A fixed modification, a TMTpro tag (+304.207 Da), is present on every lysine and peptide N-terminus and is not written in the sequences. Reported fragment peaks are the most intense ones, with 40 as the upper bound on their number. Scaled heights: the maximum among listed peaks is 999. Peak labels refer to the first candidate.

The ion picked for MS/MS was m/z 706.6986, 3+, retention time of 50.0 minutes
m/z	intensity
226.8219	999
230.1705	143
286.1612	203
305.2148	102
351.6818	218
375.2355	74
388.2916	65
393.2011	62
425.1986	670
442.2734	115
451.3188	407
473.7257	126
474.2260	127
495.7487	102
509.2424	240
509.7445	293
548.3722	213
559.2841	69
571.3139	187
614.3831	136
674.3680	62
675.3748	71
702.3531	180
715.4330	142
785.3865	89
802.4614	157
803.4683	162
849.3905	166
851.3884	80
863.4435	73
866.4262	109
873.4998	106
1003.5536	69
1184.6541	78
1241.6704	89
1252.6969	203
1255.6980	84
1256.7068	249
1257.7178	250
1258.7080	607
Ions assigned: {"451.3188": "y1 +K", "614.3831": "y2 +Y", "715.4330": "y3 +T", "802.4614": "y4 +S", "873.4998": "y5 +A", "442.2734": "b1 +H", "571.3139": "b2 +E", "286.1612": "b2^2", "702.3531": "b3 +M", "351.6818": "b3^2", "849.3905": "b4 +M[Oxidation]", "425.1986": "b4^2", "473.7257": "b5^2 +P", "509.2424": "b6^2 +A", "305.2148": "intact tag", "474.2260": "b5^2 iso1", "509.7445": "b6^2 iso1", "803.4683": "y4 iso1"}
Proposed sequence: HEMM[Oxidation]PAVEASTYK [98%]
Molecular formula: C80[13C]14H150N18[15N]4O28S2; Theoretical neutral mass: 2117.0782 Da; Bonds covered: 11 of 12; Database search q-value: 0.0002; Protein: Uncharacterized protein (Bd2058, Q6MLF3); Taxon: Bdellovibrio bacteriovorus; Precursor neutral mass: 2117.074 Da; Residues the ladder does not order: V7-E8

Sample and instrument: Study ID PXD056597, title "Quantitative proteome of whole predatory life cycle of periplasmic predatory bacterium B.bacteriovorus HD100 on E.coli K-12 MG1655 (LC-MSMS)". Taxonomy: Bdellovibrio bacteriovorus HD100. Experimental condition: strain: HD100 and K-12 MG1655; material: cell pellet; genotype: wild type; medium: Ca/HEPES buffer. Digestion was done with trypsin. Spectra from Orbitrap Fusion Lumos.